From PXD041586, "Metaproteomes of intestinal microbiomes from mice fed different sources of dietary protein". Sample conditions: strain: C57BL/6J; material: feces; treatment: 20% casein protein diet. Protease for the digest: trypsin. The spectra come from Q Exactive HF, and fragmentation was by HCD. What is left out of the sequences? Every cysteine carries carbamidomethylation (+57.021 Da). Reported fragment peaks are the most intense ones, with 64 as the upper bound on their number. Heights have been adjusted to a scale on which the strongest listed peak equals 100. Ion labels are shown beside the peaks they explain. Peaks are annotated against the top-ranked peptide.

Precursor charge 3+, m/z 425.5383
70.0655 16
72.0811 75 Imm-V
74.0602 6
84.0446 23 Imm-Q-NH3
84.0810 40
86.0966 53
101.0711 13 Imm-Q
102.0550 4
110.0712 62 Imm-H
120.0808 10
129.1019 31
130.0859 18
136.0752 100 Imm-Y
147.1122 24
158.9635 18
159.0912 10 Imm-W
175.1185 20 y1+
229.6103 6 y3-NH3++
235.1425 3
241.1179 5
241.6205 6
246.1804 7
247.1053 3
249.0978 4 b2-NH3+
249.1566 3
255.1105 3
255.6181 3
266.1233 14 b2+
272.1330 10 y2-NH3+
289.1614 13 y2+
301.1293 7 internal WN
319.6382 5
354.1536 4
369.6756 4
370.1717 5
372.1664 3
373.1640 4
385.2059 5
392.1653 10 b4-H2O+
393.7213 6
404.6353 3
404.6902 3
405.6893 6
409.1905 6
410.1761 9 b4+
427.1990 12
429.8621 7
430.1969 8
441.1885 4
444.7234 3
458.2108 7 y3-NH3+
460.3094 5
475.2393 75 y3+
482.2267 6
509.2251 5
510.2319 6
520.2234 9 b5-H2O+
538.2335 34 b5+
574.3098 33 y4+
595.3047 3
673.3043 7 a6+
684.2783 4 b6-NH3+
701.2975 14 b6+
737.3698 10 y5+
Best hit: HQGSQYVWNR, near certain
Modified residues: none | Precursor mass error: -1.7 ppm | Explained intensity: 61% | Cleavages seen: 7 of 9 | Precursor neutral mass: 1273.593 Da | Order not fixed by the main ion series: H1-Q2, G3-S4